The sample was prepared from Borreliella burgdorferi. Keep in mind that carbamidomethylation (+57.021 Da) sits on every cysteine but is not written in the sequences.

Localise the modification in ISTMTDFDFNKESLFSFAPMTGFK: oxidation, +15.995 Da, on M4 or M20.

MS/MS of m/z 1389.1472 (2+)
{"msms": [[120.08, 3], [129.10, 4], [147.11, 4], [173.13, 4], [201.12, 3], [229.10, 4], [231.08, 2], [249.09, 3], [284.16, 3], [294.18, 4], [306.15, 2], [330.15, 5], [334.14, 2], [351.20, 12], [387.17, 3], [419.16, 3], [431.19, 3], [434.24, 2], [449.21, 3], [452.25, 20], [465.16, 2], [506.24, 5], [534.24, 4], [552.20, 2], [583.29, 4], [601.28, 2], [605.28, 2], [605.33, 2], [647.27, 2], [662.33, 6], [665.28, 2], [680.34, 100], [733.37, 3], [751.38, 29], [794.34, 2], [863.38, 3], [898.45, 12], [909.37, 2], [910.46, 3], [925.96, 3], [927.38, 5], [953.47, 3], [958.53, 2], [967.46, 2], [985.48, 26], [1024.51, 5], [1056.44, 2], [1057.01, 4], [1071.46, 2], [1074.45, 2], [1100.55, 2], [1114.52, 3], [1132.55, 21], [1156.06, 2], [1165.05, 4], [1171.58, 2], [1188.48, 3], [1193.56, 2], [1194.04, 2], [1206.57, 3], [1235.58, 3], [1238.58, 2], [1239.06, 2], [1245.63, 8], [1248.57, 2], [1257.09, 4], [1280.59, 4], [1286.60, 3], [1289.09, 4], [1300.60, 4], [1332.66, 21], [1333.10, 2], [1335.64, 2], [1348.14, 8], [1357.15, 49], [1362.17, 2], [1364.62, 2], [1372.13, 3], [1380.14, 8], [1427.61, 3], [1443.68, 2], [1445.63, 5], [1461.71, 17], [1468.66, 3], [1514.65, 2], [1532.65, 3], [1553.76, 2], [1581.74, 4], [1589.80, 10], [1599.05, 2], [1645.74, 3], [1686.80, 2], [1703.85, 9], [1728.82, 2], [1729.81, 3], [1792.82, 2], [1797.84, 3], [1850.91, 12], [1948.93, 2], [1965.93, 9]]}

The fragment evidence, y(6) at 680.34, y(7) at 751.38 and y(9) at 985.48, agrees with M4 but not with M20. The position is M4, as in ISTM(+15.99)TDFDFNKESLFSFAPMTGFK.

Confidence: very high
Ions assigned: 120.08 (Imm-F) | 129.10 (y(1)-H2O) | 147.11 (y(1)) | 173.13 (a(2)) | 201.12 (b(2)) | 229.10 (internal PM) | 231.08 (internal TM(+15.99)-H2O) | 249.09 (internal TM(+15.99)) | 284.16 (b(3)-H2O) | 294.18 (y(2)) | 306.15 (internal SFA) | 330.15 (internal PMT) | 351.20 (y(3)) | 387.17 (internal PMTG) | 431.19 (b(4)-H2O) | 434.24 (y(4)-H2O) | 449.21 (b(4)) | 452.25 (y(4)) | 465.16 (internal TM(+15.99)TD) | 534.24 (internal PMTGF) | 583.29 (y(5)) | 601.28 (b(6)-CH4SO) | 647.27 (b(6)-H2O) | 662.33 (y(6)-H2O) | 665.28 (b(6)) | 680.34 (y(6)) | 733.37 (y(7)-H2O) | 751.38 (y(7)) | 794.34 (b(7)-H2O) | 863.38 (b(8)-CH4SO) | 898.45 (y(8)) | 909.37 (b(8)-H2O) | 925.96 (y(16)²⁺) | 927.38 (b(8)) | 967.46 (y(9)-H2O) | 985.48 (y(9)) | 1056.44 (b(9)-H2O) | 1057.01 (y(18)²⁺) | 1074.45 (b(9)) | 1114.52 (y(19)²⁺) | 1132.55 (y(10)) | 1165.05 (y(20)²⁺) | 1188.48 (b(10)) | 1245.63 (y(11)) | 1257.09 (y(22)-CH4SO²⁺) | 1289.09 (y(22)²⁺) | 1332.66 (y(12)) | 1357.15 (precursor-CH4SO²⁺) | 1380.14 (precursor-H2O²⁺) | 1427.61 (b(12)-H2O) | 1443.68 (y(13)-H2O) | 1445.63 (b(12)) | 1461.71 (y(13)) | 1468.66 (b(13)-CH4SO) | 1514.65 (b(13)-H2O) | 1532.65 (b(13)) | 1581.74 (b(14)-CH4SO) | 1589.80 (y(14)) | 1645.74 (b(14)) | 1686.80 (y(15)-NH3) | 1703.85 (y(15)) | 1728.82 (b(15)-CH4SO) | 1729.81 (b(15)-CH4SO M+1) | 1792.82 (b(15)) | 1850.91 (y(16)) | 1948.93 (y(17)-NH3) | 1965.93 (y(17))